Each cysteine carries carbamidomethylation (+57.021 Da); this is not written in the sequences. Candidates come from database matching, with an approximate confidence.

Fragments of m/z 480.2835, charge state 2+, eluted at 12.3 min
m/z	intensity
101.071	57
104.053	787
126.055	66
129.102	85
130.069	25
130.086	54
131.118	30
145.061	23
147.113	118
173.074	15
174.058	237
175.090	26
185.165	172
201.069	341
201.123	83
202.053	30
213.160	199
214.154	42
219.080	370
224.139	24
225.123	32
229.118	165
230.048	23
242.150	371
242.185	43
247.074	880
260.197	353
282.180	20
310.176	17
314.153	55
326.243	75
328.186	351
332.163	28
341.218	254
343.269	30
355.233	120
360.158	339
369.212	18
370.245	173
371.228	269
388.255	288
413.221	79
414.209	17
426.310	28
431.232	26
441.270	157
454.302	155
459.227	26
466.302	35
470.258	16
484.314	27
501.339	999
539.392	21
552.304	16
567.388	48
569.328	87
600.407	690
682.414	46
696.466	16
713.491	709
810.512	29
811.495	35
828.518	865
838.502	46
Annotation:
- y1+, 147.113
- y2+, 260.197
- y3+, 388.255
- y4+, 501.339
- y5+, 600.407
- y6+, 713.491
- y7+, 828.518
- b2+, 247.074
- b3+, 360.158
- b4+, 459.227
- y1-H2O+, 129.102
- y1-NH3+, 130.086
- y2-H2O+, 242.185
- y3-H2O+, 370.245
- y3-NH3+, 371.228
- y4-NH3+, 484.314
- y6-NH3+, 696.466
- y7-H2O+, 810.512
- y7-NH3+, 811.495
- a2+, 219.080
- a3+, 332.163
- a4+, 431.232
- int. LV-CO, 185.165
- int. DL-CO, 201.123
- int. LV, 213.160
- int. LQ-CO, 214.154
- int. DL, 229.118
- int. LQ, 242.150
- int. LVL, 326.243
- int. DLV, 328.186
- int. VLQ, 341.218
- int. LQL, 355.233
- int. DLVL, 441.270
- int. LVLQ, 454.302
- imm(Q), 101.071
- imm(M), 104.053
Proposed peptides:
1. MDLVLQLK (confidence 0.99)
PTMs: none | Calculated mass: 958.5521 Da | Share of listed intensity explained: 87% | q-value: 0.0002 | Measured neutral mass: 958.552 Da | Order not shown by the fragments: none

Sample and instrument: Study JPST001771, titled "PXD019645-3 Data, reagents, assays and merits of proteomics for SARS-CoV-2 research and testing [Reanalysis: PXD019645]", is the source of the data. Experimental condition: material: cells. Proteins were proteolysed with trypsin. Instrument: Orbitrap Fusion Lumos.